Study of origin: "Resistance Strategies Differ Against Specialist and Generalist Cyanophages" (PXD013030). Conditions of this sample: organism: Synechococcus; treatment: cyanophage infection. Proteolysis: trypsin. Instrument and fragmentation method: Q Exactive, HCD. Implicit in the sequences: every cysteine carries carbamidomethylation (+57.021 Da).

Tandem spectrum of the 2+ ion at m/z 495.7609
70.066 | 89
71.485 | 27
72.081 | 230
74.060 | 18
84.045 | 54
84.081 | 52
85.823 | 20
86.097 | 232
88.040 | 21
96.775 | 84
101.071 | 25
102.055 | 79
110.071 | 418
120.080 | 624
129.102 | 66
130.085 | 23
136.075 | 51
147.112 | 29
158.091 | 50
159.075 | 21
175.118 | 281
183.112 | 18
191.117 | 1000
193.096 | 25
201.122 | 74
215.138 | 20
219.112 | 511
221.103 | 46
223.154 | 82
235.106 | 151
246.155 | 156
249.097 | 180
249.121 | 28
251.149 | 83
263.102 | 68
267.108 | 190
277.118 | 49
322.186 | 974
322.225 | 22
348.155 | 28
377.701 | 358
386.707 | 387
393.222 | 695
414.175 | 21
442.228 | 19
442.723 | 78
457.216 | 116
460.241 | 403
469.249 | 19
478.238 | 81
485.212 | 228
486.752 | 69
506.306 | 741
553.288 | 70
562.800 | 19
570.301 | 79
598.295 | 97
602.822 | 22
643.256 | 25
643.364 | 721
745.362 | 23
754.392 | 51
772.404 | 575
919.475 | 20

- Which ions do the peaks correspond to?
  175.118 is y1 | 246.155 is y2 | 393.222 is y3 | 506.306 is y4 | 643.364 is y5 | 322.186 is y5++ | 772.404 is y6 | 386.707 is y6++ | 919.475 is y7 | 460.241 is y7++ | 219.112 is b2 | 348.155 is b3 | 485.212 is b4 | 598.295 is b5 | 745.362 is b6 | 158.091 is y1-NH3 | 754.392 is y6-H2O | 377.701 is y6-H2O++ | 191.117 is a2 | 457.216 is a4 | 570.301 is a5 | 486.752 is parent-H2O++ | 223.154 is int. HI-CO | 249.097 is int. EH-H2O | 249.121 is int. FE-CO | 251.149 is int. HI | 267.108 is int. EH | 277.118 is int. FE | 414.175 is int. FEH | 84.045 is imm E-H2O | 86.097 is imm L/I | 102.055 is imm E | 110.071 is imm H | 120.080 is imm F

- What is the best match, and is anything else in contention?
  AFEHIFAR
Est. probability: 0.99

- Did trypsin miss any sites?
  Missed cleavages: none.

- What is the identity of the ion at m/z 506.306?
  That peak, m/z 506.306, is y4: the last 4 residues (IFAR), charge 1+.

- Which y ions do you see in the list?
  y1, y2, y3, y4, y5, y6 and y7.

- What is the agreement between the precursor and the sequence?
  The computed m/z is 495.7614; the error is therefore -1.1 ppm.